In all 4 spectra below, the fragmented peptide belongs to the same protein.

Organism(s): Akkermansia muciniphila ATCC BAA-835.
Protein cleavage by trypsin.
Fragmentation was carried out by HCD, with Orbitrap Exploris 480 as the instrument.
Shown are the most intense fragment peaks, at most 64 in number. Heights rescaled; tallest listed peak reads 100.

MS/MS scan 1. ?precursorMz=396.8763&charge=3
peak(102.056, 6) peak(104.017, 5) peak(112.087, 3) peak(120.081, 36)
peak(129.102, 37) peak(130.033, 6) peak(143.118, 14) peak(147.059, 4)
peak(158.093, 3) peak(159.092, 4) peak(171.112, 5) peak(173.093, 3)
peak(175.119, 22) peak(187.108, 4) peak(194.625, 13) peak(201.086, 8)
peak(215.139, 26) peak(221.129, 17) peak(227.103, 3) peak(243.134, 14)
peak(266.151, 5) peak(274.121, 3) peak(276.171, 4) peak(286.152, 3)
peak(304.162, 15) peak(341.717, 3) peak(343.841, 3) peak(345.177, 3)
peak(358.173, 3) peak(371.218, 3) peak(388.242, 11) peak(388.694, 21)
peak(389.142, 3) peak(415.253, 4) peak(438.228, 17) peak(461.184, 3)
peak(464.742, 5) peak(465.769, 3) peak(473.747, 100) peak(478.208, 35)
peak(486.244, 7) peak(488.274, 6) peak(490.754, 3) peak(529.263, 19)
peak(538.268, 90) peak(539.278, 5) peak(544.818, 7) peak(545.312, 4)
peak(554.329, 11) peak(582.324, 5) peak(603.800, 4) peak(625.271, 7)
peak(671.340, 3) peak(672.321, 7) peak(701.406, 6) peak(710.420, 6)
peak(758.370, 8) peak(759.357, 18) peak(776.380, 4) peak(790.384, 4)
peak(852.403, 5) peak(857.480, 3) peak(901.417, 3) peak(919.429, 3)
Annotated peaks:
175.12 → y1
388.24 → y3
194.63 → y3(2+)
345.18 → y5(2+)
776.38 → y6
388.69 → y6(2+)
438.23 → y7(2+)
473.75 → y8(2+)
538.27 → y9(2+)
243.13 → b2
158.09 → y1-NH3
371.22 → y3-NH3
486.24 → y4-NH3
671.34 → y5-H2O
672.32 → y5-NH3
758.37 → y6-H2O
759.36 → y6-NH3
464.74 → y8-H2O(2+)
529.26 → y9-H2O(2+)
215.14 → a2
143.12 → int(AV-CO)
171.11 → int(AV)
173.09 → int(EA-CO)
187.11 → int(VS)
201.09 → int(EA)
274.12 → int(SW)
102.06 → imm. E
112.09 → imm. R-NH3
159.09 → imm. W
Peptide matches:
* IEAVSWDGRR 99%

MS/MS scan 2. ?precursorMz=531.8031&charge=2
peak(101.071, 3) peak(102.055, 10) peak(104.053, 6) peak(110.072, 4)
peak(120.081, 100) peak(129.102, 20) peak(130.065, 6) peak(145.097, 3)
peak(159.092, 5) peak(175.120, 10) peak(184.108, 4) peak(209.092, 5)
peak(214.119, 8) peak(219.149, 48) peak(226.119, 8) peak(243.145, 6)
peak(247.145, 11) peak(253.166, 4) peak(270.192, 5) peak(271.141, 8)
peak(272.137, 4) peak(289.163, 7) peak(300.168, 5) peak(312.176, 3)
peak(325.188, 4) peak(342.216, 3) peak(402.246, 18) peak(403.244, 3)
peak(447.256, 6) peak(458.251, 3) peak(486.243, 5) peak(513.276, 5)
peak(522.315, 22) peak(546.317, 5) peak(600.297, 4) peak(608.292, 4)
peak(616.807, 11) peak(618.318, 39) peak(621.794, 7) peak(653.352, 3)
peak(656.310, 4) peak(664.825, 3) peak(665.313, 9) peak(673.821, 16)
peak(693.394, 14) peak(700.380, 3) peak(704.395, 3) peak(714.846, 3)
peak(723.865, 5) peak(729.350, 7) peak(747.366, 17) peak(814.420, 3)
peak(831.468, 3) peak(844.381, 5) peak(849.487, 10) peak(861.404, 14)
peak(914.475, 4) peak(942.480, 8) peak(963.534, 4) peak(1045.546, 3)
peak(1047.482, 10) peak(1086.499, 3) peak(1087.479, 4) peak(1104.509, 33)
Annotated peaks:
447.26 → y5
546.32 → y6
693.39 → y7
849.49 → y9
963.53 → y10
214.12 → b2
271.14 → b3
129.10 → y1-H2O
831.47 → y9-H2O
243.15 → a3
120.08 → imm. F
Peptide matches:
* VNGVFVGGVSK 99%
Likely co-fragmented peptide: FVNKGWNESELNR, 3+, precursor 531.60. Ions: y1 175.12, b2 247.15, y2 289.16, y3 402.25, y5 618.32, y6 747.37, y7 861.40, y8 1047.48, y9 1104.51

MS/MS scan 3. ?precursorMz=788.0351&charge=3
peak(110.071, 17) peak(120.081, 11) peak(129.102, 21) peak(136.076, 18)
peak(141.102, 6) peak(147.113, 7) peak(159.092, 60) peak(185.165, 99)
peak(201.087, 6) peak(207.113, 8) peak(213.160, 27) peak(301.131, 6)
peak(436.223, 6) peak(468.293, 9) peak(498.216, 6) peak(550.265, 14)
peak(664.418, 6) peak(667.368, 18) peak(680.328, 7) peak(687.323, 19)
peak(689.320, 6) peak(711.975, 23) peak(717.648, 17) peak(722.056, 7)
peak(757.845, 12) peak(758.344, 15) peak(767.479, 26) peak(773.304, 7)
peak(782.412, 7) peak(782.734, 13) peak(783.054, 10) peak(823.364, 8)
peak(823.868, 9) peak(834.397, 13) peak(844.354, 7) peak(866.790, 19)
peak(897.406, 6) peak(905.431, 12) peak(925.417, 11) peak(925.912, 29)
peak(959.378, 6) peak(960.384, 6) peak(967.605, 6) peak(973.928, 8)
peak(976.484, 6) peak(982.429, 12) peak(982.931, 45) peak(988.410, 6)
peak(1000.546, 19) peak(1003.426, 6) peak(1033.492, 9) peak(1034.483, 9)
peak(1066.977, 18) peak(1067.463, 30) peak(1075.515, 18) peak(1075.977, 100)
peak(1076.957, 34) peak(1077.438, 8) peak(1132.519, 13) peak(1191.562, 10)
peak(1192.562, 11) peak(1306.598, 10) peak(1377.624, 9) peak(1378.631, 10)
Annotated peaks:
147.11 → y1
436.22 → y4
550.27 → y5
687.32 → y6
834.40 → y7
905.43 → y8
1033.49 → y10
1191.56 → y12
1306.60 → y13
1377.62 → y14
689.32 → y14(2+)
757.85 → y15(2+)
823.36 → y16(2+)
925.42 → y18(2+)
982.43 → y19(2+)
213.16 → b2
129.10 → y1-H2O
973.93 → y19-NH3(2+)
185.17 → a2
110.07 → imm. H
120.08 → imm. F
159.09 → imm. W
758.34 → y15(2+) M+1
823.87 → y16(2+) M+1
1192.56 → y12 M+1
1378.63 → y14 M+1
Peptide matches:
* VIWNGFMHADGTGAAFHNGTMK 99%

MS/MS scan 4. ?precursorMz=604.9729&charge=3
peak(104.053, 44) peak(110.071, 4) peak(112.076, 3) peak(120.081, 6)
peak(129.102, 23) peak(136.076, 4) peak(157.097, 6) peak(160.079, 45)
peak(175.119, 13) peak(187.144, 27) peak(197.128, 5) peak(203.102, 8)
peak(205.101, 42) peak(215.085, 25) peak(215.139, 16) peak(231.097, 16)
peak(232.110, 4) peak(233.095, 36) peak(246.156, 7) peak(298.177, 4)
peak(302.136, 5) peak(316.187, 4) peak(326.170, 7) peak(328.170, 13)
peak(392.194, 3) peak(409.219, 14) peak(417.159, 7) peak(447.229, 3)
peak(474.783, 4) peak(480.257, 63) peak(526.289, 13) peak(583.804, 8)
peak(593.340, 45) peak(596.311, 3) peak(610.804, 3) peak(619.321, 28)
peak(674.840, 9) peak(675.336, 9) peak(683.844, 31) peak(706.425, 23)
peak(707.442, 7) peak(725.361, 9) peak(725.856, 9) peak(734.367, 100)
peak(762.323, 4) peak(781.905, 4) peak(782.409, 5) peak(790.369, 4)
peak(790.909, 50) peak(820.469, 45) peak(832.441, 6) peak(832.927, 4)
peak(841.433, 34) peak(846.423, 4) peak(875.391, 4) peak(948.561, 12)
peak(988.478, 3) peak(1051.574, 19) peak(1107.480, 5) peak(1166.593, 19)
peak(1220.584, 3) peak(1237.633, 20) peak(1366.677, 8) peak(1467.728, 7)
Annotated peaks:
175.12 → y1
246.16 → y2
409.22 → y3
480.26 → y4
593.34 → y5
706.43 → y6
820.47 → y7
948.56 → y8
474.78 → y8(2+)
1051.57 → y9
526.29 → y9(2+)
1166.59 → y10
583.80 → y10(2+)
1237.63 → y11
619.32 → y11(2+)
1366.68 → y12
683.84 → y12(2+)
1467.73 → y13
734.37 → y13(2+)
790.91 → y14(2+)
841.43 → y15(2+)
233.10 → b2
447.23 → b4
1107.48 → b10
392.19 → y3-NH3
610.80 → y11-NH3(2+)
674.84 → y12-H2O(2+)
675.34 → y12-NH3(2+)
725.36 → y13-H2O(2+)
725.86 → y13-NH3(2+)
781.91 → y14-H2O(2+)
832.93 → y15-NH3(2+)
215.09 → b2-H2O
328.17 → b3-H2O
205.10 → a2
187.14 → int(TI-CO)
197.13 → int(TI-H2O)
203.10 → int(TE-CO)
215.14 → int(TI)
231.10 → int(TE)
232.11 → int(CK)
298.18 → int(TIT-H2O)
302.14 → int(TEA)
316.19 → int(TIT)
417.16 → int(TEAD)
104.05 → imm. M
136.08 → imm. Y
782.41 → y14-H2O(2+) M+1
Peptide matches:
* MTITEADCKNLIAYAR 99%

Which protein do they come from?
Putative lipoprotein (Amuc_2001, B2UP41).

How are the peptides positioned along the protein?
VNGVFVGGVSK (254-264), VIWNGFMHADGTGAAFHNGTMK (339-360), MTITEADCKNLIAYAR (555-570), IEAVSWDGRR (660-669).

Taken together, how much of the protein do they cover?
The protein has 679 residues and they cover 59 of them (9%).